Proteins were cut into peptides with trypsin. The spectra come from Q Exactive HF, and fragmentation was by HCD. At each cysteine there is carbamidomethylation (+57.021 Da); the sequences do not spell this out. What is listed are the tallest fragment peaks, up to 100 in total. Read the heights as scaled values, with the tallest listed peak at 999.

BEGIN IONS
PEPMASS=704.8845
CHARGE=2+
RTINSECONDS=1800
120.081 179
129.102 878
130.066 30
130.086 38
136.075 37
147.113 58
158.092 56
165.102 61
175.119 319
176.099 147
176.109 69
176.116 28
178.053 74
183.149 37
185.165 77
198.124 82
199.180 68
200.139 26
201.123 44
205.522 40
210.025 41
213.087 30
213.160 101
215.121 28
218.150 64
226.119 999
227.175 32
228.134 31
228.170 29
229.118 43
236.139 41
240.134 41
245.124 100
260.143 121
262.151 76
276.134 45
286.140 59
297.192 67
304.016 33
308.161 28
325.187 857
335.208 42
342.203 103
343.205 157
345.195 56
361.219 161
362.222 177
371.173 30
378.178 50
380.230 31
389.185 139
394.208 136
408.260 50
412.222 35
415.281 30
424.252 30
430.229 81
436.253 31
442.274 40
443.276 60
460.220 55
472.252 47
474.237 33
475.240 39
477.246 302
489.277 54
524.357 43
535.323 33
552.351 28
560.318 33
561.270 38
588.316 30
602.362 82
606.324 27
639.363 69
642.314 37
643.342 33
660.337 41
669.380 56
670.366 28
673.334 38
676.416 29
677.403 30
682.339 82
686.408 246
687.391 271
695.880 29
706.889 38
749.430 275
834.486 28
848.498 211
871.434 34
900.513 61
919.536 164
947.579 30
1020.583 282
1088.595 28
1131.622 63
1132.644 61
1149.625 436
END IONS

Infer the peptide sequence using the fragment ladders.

Taking the precursor at m/z 704.8845 with its charge of 2+, we get a neutral mass of 1407.754 Da.

y fragments, read from the C-terminus, starting with one water and one proton (19.018):
y1 175.119: +156.101 = R
y2 262.151: +87.032 = S
y4 489.277: +227.126 = possibly A + R, or L/I + N, or Q + V
y5 602.362: +113.085 = L/I
y6 749.430: +147.068 = F
y7 848.498: +99.068 = V
y8 919.536: +71.038 = A
y9 1020.583: +101.047 = T
y10 1149.625: +129.042 = E
Final y -> MH+: 259.14 = possibly K + M

Reading the b ions from the N-terminus, with a proton (1.007) as the start:
b2 260.143: +259.136 = possibly K + M
b3 389.185: +129.042 = E
b5 561.270: +172.085 = possibly A + T
b6 660.337: +99.067 = V

The steps fix [259.136]ETAVFL[227.126]SR, where a mass stands for residues that they leave open. Each L may be isoleucine.

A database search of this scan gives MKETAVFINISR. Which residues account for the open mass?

MK weighs 259.135, for the gap of 259.136.
NI weighs 227.127, for the gap of 227.126.
Its calculated mass is 1407.754 Da, and the precursor gives 1407.754.

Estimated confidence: firm, 99%
Explained peaks:
ion	m/z
immonium F	120.08
y1-NH3	158.09
y1	175.12
y2-NH3	245.12
b2	260.14
y2	262.15
b3-H2O	371.17
b3	389.19
int(KETA)	430.23
y4-NH3	472.25
y4	489.28
b5	561.27
y5	602.36
y11^2+	639.36
b6	660.34
prec-H2O^2+	695.88
y6	749.43
y7	848.50
y8	919.54
y9	1020.58
y10-H2O	1131.62
y10	1149.63